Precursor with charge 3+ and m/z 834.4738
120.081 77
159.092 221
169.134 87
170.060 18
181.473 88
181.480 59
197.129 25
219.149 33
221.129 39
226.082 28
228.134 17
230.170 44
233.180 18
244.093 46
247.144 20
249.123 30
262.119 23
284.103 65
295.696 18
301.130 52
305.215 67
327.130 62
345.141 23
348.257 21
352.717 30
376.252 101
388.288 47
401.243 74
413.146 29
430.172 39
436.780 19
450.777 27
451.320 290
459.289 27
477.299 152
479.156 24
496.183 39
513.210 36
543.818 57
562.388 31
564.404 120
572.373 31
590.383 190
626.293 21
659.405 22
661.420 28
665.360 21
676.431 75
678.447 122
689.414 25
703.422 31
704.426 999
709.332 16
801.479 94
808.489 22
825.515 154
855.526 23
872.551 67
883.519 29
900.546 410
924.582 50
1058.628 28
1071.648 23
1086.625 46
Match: (+304.21)-ATLNPVWNETFVFNLK(+304.21)
ID confidence: confident
Mass error: +0.8 ppm | Bond coverage: 13 of 15 | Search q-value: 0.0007 | Observed mass: 2500.400 Da | Order taken from the database: N8-T10
Assignments:
immonium F: 120.08
immonium W: 159.09
internal-PV-CO: 169.13
internal-PV: 197.13
internal-FV-CO: 219.15
internal-TF-CO: 221.13
internal-NE-H2O: 226.08
internal-LN: 228.13
internal-NE: 244.09
internal-FV: 247.14
internal-TF: 249.12
internal-FN: 262.12
internal-WN: 301.13
intact tag: 305.22
internal-NET-H2O: 327.13
internal-NET: 345.14
a1: 348.26
b1: 376.25
internal-WNE: 430.17
y1: 451.32
b2-H2O: 459.29
b2: 477.30
a3: 562.39
y2: 564.40
b3-H2O: 572.37
b3: 590.38
internal-PVWNE: 626.29
y3-NH3: 661.42
a4: 676.43
y3: 678.45
b4: 704.43
b5: 801.48
y4-NH3: 808.49
y4: 825.52
a6: 872.55
b6-NH3: 883.52
b6: 900.55
y5: 924.58
a7: 1058.63
y6: 1071.65
b7: 1086.63

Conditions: Organisms in this study: Homo sapiens and Mus musculus. Recorded for this sample: run type: fraction series; material: hippocampus; tmt channels: wild type and Crbn knockout mice (4 each); fraction: 10. The enzyme used for digestion was trypsin. Spectra were recorded on Orbitrap Eclipse using HCD fragmentation.